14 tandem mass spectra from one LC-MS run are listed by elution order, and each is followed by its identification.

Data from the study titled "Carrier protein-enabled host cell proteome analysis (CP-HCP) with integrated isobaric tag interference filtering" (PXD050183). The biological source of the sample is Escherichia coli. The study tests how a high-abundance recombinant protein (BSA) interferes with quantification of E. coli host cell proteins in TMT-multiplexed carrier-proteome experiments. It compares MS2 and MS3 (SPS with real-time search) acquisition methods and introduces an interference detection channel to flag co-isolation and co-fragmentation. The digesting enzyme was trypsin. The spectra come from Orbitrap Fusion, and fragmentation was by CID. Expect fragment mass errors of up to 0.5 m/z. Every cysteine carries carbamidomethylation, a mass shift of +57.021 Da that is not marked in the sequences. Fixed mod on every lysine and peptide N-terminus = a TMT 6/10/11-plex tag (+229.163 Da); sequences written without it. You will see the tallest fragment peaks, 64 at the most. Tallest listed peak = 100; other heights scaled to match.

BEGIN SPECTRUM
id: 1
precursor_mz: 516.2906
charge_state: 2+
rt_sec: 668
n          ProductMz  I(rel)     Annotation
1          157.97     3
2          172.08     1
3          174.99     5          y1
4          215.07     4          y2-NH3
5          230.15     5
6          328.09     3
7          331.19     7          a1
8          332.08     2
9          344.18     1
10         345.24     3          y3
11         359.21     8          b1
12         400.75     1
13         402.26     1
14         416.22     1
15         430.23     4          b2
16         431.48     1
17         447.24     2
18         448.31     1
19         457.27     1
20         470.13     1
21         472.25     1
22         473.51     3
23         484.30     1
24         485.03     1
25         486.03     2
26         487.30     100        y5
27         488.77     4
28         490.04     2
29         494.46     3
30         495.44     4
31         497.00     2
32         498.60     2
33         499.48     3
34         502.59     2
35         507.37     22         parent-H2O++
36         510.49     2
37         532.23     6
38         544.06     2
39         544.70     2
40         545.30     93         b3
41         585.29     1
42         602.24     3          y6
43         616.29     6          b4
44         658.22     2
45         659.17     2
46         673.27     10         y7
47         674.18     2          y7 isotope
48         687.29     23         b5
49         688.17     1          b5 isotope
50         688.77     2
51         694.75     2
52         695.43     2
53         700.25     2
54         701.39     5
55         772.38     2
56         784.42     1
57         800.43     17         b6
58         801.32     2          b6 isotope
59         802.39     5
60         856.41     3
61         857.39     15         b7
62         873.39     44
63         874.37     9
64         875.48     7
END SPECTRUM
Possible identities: {"EADAALGR": "confident"}

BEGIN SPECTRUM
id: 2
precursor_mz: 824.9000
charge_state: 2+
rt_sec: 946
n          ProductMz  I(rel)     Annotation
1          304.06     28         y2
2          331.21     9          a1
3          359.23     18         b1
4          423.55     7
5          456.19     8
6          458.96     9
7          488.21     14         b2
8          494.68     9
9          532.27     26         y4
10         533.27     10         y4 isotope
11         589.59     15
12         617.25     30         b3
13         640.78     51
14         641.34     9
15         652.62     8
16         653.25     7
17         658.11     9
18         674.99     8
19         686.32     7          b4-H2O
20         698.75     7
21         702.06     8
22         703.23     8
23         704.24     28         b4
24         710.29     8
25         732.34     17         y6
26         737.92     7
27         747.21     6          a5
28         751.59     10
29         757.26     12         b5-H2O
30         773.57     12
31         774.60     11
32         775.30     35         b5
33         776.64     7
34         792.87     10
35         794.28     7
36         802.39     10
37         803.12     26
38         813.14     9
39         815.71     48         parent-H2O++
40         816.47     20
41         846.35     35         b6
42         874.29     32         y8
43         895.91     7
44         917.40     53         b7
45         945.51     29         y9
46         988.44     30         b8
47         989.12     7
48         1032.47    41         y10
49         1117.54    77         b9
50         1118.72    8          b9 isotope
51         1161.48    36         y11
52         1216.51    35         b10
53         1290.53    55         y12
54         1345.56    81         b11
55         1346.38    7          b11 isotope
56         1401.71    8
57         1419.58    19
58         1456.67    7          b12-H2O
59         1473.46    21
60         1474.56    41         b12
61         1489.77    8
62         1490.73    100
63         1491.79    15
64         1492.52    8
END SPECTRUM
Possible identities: {"EEESAAAAEVEER": "confident"}

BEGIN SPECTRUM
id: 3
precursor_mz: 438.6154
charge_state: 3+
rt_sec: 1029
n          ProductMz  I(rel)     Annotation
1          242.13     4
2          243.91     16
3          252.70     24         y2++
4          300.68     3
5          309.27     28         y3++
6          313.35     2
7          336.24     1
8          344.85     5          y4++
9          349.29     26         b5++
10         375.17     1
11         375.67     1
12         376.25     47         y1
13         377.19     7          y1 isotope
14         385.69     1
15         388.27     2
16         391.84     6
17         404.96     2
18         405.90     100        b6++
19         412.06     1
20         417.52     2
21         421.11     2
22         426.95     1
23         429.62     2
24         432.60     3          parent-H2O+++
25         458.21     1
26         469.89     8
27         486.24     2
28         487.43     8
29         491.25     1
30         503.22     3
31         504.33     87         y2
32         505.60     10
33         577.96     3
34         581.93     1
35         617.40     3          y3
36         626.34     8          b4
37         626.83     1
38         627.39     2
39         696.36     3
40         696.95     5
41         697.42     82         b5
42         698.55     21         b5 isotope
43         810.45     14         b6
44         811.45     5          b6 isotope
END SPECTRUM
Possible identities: {"EVPAAIQK": "confident"}

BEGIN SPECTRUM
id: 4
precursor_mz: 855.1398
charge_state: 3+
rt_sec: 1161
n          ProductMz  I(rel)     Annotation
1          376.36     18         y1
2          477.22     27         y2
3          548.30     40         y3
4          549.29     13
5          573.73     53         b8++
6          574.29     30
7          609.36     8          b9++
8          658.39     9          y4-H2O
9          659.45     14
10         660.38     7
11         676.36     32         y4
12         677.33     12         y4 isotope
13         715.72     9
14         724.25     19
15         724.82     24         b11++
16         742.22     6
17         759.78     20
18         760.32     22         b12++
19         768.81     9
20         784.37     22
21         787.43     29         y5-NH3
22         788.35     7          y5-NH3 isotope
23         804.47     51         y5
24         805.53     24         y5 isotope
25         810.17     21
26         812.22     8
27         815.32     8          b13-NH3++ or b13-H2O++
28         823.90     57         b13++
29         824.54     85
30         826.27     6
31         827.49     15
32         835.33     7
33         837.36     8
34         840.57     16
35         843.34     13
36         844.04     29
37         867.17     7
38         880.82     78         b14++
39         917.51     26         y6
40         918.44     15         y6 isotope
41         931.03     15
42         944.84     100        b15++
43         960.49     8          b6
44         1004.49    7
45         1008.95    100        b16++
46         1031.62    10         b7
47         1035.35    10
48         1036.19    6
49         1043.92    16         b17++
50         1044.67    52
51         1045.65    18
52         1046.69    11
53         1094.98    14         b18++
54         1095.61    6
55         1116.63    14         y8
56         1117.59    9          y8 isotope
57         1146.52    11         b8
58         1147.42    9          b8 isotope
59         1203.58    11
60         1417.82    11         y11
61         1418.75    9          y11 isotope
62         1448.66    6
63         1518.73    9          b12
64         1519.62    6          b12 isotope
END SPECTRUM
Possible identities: {"RYTPNVADATEAQIQQATK": "confident"}

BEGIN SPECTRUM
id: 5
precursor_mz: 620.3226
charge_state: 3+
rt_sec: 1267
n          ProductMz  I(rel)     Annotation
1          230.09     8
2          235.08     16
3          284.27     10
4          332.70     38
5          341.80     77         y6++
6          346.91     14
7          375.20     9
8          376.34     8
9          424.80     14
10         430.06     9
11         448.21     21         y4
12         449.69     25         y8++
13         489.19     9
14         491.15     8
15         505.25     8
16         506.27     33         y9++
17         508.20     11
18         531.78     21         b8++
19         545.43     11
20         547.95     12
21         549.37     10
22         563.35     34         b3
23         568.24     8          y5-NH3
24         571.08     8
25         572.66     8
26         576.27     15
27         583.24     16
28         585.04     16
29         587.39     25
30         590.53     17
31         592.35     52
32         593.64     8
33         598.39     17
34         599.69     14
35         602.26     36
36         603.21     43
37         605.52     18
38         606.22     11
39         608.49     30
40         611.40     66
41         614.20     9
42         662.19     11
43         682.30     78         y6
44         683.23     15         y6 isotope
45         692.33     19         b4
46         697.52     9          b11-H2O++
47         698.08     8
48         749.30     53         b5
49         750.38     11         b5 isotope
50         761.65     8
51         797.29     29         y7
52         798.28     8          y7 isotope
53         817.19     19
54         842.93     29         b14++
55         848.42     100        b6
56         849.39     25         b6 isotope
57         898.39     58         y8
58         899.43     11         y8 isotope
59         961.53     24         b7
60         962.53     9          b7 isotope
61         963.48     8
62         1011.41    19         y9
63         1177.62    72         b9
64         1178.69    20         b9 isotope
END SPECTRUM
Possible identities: {"YGLEGVITDPHTGDR": "confident"}

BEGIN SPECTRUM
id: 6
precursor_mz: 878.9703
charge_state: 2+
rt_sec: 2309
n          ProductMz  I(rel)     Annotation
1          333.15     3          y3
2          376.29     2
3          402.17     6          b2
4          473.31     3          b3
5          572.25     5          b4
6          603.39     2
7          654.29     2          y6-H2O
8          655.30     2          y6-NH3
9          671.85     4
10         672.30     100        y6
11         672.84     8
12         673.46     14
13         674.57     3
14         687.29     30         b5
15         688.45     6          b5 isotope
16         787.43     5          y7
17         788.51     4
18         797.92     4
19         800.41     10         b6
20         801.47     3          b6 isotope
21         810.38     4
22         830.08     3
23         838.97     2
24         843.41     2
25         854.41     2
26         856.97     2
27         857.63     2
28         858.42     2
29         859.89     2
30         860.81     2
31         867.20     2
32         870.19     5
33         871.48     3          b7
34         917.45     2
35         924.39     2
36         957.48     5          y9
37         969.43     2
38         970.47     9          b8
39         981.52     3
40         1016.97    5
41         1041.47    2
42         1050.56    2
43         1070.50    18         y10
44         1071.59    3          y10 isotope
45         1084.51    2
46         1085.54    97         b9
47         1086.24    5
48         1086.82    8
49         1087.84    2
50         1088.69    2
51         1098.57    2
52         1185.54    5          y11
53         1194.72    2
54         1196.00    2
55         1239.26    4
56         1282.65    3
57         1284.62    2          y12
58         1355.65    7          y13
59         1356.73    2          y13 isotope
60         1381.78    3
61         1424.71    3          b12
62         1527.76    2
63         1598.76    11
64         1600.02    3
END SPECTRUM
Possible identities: {"GDAVDIAVDPIEGTR": "confident"}

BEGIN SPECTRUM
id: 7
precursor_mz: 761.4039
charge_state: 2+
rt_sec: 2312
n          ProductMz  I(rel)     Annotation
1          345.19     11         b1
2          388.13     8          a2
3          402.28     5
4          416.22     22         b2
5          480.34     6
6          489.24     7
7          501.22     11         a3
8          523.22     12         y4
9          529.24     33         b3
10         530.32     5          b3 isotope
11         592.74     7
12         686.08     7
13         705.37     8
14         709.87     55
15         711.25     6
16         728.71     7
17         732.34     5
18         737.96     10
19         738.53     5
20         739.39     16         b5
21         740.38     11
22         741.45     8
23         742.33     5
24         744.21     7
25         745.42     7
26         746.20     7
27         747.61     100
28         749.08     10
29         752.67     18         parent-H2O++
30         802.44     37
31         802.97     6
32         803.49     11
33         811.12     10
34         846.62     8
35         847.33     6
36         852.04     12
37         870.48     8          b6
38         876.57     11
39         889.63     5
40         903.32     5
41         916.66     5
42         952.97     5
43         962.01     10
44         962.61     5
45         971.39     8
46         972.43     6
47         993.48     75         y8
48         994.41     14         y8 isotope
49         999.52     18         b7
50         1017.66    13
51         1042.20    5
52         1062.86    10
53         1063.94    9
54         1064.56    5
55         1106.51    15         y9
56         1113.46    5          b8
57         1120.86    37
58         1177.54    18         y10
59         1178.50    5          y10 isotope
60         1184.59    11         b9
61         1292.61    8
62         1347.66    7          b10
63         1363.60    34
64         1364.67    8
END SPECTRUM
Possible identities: {"DALPLMENAYR": "confident"}

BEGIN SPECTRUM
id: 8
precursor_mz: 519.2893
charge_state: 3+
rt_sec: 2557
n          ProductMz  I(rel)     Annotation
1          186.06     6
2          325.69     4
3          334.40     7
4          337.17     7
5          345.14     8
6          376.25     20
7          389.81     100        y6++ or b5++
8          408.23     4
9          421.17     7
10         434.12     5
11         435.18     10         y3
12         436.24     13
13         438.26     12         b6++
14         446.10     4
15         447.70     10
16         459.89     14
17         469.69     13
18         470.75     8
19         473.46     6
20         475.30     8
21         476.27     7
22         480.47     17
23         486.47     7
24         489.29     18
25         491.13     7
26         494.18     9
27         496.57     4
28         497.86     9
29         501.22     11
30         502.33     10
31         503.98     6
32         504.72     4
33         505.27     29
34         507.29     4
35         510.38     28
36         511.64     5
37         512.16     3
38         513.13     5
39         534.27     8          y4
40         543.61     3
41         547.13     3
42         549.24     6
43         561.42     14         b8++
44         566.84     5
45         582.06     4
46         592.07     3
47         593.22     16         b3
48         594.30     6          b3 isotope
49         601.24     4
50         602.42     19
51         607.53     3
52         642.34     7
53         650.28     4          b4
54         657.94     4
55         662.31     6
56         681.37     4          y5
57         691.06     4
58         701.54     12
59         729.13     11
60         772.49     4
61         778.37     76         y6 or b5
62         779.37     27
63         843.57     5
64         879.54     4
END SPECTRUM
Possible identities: {"YSIGQPFVYPR": "confident"}

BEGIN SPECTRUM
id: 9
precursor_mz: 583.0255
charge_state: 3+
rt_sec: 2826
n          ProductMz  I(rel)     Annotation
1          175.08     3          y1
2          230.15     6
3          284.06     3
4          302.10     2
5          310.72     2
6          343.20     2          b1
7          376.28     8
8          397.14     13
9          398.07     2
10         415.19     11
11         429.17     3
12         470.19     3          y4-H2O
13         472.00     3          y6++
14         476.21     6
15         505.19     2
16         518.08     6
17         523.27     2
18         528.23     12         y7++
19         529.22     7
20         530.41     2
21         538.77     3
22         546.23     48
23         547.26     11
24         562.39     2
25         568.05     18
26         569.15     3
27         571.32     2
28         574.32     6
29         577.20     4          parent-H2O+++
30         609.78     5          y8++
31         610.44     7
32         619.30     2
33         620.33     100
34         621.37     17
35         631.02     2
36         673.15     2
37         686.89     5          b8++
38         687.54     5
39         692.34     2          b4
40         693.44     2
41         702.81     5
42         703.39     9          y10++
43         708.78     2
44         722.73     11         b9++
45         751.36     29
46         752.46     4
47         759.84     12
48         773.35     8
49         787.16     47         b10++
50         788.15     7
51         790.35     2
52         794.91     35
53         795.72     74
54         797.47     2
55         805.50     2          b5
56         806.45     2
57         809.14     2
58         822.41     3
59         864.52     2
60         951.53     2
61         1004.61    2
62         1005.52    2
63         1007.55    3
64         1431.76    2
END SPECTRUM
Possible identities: {"LGEYLKPLAER": "confident"}

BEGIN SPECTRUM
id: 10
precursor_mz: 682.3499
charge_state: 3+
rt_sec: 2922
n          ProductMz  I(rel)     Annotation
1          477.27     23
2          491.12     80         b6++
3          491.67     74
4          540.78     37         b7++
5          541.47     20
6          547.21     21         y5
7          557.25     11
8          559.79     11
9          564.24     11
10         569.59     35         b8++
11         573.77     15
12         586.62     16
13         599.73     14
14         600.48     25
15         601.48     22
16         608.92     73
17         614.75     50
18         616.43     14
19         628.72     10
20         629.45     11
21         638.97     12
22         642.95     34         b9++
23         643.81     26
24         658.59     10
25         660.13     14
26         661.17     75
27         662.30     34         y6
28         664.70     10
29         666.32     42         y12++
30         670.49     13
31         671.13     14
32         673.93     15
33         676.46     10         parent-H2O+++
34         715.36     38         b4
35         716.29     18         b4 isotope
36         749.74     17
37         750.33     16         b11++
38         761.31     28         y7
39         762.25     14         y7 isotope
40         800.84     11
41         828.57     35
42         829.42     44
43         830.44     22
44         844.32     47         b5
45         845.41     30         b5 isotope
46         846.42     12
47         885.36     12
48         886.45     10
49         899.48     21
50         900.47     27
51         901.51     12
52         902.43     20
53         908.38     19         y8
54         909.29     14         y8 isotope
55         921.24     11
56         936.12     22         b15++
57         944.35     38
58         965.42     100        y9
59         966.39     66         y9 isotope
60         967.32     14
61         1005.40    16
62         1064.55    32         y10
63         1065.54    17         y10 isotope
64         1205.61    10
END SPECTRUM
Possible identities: {"AWVEEHVGFVDSAVDR": "confident"}

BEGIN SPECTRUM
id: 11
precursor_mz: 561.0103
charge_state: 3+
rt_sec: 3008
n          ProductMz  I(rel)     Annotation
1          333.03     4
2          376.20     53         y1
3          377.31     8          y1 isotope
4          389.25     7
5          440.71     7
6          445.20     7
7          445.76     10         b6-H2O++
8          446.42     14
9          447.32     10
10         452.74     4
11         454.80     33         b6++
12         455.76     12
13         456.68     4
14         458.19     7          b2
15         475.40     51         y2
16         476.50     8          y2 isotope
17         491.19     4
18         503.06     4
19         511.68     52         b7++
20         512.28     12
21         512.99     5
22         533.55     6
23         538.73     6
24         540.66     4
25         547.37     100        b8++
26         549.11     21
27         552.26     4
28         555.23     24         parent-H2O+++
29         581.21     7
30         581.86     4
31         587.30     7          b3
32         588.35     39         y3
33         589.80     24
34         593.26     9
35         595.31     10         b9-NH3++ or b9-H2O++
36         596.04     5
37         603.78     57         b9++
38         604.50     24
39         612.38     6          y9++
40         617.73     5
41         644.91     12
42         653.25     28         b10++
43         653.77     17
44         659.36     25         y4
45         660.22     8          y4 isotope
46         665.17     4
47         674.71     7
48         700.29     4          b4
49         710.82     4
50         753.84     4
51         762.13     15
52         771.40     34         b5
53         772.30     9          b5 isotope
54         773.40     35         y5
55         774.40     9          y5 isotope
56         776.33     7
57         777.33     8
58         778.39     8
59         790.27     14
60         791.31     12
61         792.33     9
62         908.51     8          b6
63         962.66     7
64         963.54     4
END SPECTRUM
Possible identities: {"LDELAHNALVK": "confident"}

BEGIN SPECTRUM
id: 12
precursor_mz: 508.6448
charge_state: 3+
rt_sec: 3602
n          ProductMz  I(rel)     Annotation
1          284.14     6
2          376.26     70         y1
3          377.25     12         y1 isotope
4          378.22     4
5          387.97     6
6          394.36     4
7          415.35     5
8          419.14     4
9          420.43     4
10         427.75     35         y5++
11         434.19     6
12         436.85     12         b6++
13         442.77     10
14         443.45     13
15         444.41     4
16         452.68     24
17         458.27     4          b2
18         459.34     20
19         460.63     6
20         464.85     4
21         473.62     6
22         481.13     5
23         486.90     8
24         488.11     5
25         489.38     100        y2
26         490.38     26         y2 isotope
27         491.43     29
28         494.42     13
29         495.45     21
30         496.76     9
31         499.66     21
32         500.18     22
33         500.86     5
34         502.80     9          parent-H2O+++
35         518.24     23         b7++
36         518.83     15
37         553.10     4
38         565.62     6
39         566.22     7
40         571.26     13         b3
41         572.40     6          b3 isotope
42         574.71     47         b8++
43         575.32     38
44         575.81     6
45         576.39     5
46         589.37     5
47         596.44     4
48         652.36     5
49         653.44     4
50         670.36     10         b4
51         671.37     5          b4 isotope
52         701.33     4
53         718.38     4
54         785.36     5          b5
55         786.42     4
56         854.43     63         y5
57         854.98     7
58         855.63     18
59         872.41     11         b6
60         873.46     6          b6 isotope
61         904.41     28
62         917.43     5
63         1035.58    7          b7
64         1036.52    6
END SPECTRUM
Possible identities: {"DLIVDSYIK": "confident"}

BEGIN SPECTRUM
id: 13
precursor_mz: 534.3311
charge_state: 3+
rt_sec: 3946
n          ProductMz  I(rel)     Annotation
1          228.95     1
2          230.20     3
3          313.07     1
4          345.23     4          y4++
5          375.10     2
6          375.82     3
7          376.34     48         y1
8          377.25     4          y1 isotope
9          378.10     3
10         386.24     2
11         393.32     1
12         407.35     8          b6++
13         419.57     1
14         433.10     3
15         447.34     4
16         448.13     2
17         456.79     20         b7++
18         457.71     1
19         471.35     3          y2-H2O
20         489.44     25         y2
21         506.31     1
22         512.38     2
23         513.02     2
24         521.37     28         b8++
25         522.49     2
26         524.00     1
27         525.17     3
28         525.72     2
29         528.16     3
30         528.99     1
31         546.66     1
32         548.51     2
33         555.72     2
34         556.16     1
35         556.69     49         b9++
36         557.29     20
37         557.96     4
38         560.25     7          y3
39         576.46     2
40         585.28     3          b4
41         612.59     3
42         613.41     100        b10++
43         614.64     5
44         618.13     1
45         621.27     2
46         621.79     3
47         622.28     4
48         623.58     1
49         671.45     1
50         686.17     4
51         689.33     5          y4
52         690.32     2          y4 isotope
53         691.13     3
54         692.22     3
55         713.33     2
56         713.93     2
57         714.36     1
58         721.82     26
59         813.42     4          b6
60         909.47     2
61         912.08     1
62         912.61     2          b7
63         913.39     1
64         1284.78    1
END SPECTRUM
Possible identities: {"NAGIEVVEALK": "confident"}

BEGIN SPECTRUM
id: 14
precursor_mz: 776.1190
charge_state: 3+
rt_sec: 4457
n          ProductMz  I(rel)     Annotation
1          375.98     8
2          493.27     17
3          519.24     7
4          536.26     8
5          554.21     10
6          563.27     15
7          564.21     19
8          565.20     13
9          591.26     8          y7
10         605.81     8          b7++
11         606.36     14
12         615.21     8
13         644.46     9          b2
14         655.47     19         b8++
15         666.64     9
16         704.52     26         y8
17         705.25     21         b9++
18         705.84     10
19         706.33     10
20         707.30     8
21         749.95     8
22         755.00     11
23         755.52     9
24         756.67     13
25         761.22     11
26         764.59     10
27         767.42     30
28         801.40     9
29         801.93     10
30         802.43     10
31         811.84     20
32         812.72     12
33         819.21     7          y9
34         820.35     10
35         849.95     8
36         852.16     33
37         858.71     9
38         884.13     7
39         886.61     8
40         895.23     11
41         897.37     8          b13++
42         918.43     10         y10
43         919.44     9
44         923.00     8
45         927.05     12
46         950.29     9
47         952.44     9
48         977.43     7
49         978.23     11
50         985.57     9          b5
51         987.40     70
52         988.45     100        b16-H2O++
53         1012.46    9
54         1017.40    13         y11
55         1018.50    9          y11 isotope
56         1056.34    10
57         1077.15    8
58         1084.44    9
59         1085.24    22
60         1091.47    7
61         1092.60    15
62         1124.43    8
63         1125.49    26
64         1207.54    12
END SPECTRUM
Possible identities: {"GKPLMPQVVVDLGSGGTGR": "confident"}